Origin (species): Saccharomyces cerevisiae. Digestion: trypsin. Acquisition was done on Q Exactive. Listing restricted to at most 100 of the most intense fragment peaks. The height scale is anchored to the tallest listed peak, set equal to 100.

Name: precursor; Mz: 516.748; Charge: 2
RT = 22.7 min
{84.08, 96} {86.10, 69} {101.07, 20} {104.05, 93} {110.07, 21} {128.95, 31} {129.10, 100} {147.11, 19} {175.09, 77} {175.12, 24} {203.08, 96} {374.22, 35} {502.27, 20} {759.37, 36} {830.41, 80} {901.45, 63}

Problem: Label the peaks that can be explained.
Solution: 175.12 y1 +R | 374.22 y3 +AQ | 502.27 y4 +Q | 759.37 y6 +EQ | 830.41 y7 +A | 901.45 y8 +A | 203.08 b2 +MA | 175.09 a2 | 101.07 Imm-Q | 104.05 Imm-M

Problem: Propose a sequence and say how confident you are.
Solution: MAAEQQAQR, probability 99%